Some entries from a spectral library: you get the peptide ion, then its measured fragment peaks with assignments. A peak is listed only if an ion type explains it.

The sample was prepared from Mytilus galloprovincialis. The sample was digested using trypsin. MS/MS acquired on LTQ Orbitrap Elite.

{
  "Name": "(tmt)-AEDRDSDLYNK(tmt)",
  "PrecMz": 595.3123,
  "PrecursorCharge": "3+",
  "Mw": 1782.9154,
  "mz": [136.08, 230.17, 301.21, 376.28, 430.25, 473.29, 490.32, 545.28, 653.38, 684.35, 766.47, 799.38, 1001.44, 1018.46, 1408.65],
  "intensity": [35, 100, 12, 34, 14, 14, 41, 22, 38, 10, 12, 20, 43, 65, 11],
  "assignment": ["Y immonium", "cleaved tag", "b1", "y1", "b2", "y2-NH3", "y2", "b3", "y3", "b4-NH3", "y4", "b5-NH3", "b7-NH3", "b7", "b10"]
}
Est. probability: 99%

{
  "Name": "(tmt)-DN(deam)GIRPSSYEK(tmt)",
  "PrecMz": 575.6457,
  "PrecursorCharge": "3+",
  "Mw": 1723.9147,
  "mz": [136.08, 230.17, 345.20, 376.28, 460.22, 505.32, 517.25, 602.34, 630.33, 668.38, 755.41, 769.41, 842.45, 939.50, 1265.71, 1724.93],
  "intensity": [28, 100, 24, 45, 52, 33, 62, 35, 27, 22, 30, 39, 26, 48, 36, 24],
  "assignment": ["Y immonium", "cleaved tag", "b1", "y1", "b2", "y2", "b3", "a4", "b4", "y3", "y4", "b5-NH3", "y5", "y6", "y9", "precursor"]
}
Est. probability: 99%

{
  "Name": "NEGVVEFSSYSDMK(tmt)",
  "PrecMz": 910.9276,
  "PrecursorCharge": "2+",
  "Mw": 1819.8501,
  "mz": [102.05, 120.08, 216.10, 226.08, 227.07, 229.12, 230.17, 244.09, 284.09, 301.11, 372.19, 376.27, 400.18, 507.32, 709.37, 1046.49, 1193.55],
  "intensity": [9, 9, 14, 13, 12, 13, 37, 100, 13, 61, 12, 24, 18, 42, 22, 8, 11],
  "assignment": ["E immonium", "F immonium", "a2", "b2-H2O", "b2-NH3", "internal VE", "cleaved tag", "b2", "b3-NH3", "b3", "a4", "y1", "b4", "y2", "y4", "y7", "y8"]
}
Est. probability: 99%